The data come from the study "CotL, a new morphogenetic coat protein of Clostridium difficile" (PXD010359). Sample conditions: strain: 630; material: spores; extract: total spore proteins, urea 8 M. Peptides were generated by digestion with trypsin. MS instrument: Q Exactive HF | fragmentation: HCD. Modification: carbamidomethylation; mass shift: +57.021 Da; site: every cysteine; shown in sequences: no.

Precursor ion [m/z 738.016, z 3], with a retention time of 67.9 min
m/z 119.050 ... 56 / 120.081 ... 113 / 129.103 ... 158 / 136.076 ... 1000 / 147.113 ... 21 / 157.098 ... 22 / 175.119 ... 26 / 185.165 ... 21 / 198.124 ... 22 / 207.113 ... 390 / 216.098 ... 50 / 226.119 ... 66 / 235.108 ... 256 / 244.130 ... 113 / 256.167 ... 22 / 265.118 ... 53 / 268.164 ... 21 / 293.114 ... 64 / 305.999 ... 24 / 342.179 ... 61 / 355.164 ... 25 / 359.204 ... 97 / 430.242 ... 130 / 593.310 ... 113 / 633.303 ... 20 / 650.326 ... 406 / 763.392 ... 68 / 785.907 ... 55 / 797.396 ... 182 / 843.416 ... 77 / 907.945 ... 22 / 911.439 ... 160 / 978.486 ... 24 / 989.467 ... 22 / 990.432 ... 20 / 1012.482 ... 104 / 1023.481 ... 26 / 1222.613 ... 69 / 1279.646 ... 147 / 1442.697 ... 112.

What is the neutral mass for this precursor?
2211.026 Da [(m/z − 1.00728) × 3].

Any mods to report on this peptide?
Yes. To report: deamidation on N5.

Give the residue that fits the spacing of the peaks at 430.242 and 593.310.
Spacing 163.068 -> tyrosine (Y), residue mass 163.063.

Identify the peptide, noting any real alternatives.
1. YAYEN(+0.98)KYGPLTNFGYAPSR, probability 99%

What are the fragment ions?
{"136.076": "imm Y", "650.326": "y6", "207.113": "a2", "235.108": "b2", "797.396": "y7", "911.439": "y8", "1279.646": "y12", "430.242": "y4", "593.310": "y5", "244.130": "N(+0.98)K internal", "120.081": "imm F", "1442.697": "y13", "1012.482": "y9", "359.204": "y3", "843.416": "y15++", "1222.613": "y11", "293.114": "YE internal", "342.179": "y3-NH3", "785.907": "y14++", "265.118": "YE-CO internal", "216.098": "TN internal", "175.119": "y1", "989.467": "y17++", "907.945": "y16++", "268.164": "GPL internal", "633.303": "y6-NH3", "990.432": "b8"}